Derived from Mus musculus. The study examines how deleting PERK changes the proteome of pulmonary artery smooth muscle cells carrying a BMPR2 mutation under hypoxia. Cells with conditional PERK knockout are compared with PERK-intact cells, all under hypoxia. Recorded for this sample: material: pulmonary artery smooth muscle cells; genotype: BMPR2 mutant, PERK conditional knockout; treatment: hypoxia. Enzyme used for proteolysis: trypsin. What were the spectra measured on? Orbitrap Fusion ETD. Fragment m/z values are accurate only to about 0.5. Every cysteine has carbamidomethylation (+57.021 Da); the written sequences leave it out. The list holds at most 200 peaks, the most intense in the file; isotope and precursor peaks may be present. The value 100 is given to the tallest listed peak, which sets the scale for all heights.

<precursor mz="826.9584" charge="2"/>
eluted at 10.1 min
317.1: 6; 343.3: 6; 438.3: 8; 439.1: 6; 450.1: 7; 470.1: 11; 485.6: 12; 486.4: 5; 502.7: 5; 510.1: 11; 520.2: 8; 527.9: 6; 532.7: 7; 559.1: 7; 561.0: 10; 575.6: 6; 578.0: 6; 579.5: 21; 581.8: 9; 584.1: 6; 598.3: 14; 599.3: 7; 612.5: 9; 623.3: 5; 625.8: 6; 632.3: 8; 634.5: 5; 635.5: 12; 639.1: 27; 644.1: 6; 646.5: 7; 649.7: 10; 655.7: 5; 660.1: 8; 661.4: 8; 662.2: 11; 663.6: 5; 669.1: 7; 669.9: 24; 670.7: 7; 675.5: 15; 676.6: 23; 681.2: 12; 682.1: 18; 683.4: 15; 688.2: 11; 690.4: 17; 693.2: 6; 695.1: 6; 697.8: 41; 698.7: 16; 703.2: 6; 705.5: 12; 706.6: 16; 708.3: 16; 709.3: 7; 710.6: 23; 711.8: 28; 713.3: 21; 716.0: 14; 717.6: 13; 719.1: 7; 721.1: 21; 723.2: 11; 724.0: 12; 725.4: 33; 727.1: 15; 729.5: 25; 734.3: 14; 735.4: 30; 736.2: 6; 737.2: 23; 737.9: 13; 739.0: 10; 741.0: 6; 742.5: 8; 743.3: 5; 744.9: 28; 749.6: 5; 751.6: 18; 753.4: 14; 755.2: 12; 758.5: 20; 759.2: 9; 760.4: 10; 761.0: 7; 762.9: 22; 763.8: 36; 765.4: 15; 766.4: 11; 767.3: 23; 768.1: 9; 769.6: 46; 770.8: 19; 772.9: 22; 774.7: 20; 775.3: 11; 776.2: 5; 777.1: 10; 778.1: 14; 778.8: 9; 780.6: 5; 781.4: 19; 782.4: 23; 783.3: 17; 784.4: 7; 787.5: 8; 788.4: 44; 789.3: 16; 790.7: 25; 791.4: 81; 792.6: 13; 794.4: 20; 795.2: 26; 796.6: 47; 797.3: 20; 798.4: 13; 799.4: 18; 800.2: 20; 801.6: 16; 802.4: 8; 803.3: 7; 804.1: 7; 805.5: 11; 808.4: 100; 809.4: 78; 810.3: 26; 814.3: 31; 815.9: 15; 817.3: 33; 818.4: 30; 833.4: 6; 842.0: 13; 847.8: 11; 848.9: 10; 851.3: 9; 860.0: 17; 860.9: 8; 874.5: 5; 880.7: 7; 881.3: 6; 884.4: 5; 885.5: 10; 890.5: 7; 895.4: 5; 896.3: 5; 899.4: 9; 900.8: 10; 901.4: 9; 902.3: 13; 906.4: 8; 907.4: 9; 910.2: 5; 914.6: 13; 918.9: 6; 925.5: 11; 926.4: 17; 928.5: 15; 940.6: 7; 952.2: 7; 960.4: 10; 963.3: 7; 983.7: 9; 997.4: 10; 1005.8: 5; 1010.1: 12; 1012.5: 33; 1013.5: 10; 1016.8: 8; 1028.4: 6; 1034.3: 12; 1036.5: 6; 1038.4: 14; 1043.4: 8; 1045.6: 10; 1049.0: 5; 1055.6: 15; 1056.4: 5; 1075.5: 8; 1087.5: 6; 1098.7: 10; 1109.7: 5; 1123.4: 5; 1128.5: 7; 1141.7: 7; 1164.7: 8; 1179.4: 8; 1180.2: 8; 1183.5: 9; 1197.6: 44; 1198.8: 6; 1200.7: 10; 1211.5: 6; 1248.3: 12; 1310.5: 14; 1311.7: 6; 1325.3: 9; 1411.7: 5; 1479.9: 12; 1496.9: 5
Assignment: KITIGQSPTEKGHTR
P(correct): 99%
Molecular formula: C70H121N23O23 | Monoisotopic mass: 1651.9006 Da | Species: Mus musculus | Measured neutral mass: 1651.902 Da | Residues the ladder does not order: K1-I2, G5-Q6, P8-T9, G12-R15
Labelled peaks: 343.3 -> b3; 438.3 -> b4-H2O; 470.1 -> y4; 598.3 -> y5; 623.3 -> b6-H2O; 808.4 -> b8-NH3; 925.5 -> y8; 926.4 -> b9; 1012.5 -> y9; 1013.5 -> y9 M+1; 1055.6 -> b10; 1056.4 -> b10 M+1; 1183.5 -> b11; 1197.6 -> y11; 1198.8 -> y11 M+1; 1310.5 -> y12; 1311.7 -> y12 M+1; 1411.7 -> y13